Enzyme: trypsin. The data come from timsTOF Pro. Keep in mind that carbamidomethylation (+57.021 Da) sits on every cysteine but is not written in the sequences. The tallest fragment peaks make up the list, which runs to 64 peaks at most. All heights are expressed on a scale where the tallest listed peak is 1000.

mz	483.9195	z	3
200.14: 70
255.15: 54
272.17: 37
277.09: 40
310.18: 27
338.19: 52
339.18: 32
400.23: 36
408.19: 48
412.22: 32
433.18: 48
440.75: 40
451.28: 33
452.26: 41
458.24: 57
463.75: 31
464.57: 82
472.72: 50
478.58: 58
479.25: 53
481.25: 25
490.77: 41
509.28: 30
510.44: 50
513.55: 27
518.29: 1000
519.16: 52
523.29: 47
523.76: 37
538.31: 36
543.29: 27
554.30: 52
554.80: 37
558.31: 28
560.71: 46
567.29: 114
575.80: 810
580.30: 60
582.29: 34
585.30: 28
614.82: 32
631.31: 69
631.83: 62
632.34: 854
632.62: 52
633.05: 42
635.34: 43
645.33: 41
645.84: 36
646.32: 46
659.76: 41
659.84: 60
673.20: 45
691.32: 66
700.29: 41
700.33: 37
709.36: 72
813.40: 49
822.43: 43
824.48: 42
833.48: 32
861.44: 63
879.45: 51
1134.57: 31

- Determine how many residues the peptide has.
  It has 11 residues.

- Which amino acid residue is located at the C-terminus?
  It is arginine (R).

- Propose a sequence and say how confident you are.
  WIDGRLEELYR (0.99)

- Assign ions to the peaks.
  y2+ at 338.19 | y4+ at 580.30 | y5+ at 709.36 | y6+ at 822.43 | y8++ at 518.29 | y9++ at 575.80 | y10++ at 632.34 | y7-NH3++ at 481.25 | y8-H2O++ at 509.28 | y9-NH3++ at 567.29 | a2+ at 272.17

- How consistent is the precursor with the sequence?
  The theoretical m/z is 483.9210, which gives an error of -3.1 ppm.

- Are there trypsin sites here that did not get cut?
  1, located after R5.